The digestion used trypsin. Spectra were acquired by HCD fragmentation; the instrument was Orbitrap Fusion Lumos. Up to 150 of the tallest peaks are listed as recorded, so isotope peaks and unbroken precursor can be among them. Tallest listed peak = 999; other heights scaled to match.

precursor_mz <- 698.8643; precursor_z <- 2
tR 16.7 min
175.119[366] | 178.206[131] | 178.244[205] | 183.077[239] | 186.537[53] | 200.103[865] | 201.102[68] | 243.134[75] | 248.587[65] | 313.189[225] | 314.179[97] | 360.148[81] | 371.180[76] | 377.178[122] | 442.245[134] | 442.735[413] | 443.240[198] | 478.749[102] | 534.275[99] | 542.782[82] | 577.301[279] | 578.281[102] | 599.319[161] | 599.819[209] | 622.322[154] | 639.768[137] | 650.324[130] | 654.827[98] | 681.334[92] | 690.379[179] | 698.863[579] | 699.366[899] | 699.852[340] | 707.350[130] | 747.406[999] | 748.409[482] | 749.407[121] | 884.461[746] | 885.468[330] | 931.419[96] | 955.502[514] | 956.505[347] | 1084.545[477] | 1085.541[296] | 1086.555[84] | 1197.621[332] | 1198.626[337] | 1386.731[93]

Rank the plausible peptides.
AQLEAHGITVSDR [confident]

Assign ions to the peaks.
y1+ at 175.119; y3+ at 377.178; y5+ at 577.301; y6+ at 690.379; y7+ at 747.406; y8+ at 884.461; y8++ at 442.735; y9+ at 955.502; y10+ at 1084.545; y10++ at 542.782; y11+ at 1197.621; y11++ at 599.319; b2+ at 200.103; b3+ at 313.189; b6+ at 650.324; b7+ at 707.350; y3-NH3+ at 360.148; y12-NH3++ at 654.827; b2-NH3+ at 183.077; precursor++ at 698.863; LE internal at 243.134; y8++ M+1 at 443.240; y11++ M+1 at 599.819; precursor++ M+1 at 699.366; y7+ M+1 at 748.409; y7+ M+2 at 749.407; y8+ M+1 at 885.468; y9+ M+1 at 956.505; y10+ M+1 at 1085.541; y11+ M+1 at 1198.626

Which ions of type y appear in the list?
y1, y3, y5, y6, y7, y8, y9, y10 and y11.

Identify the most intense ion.
mz=747.406; ion=y7+; description=the last 7 residues (GITVSDR), charge 1+

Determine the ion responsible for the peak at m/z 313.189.
The peak at m/z 313.189 comes from b3+, that is, the first 3 residues (AQL), charge 1+.

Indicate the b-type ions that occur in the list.
b2, b3, b6 and b7.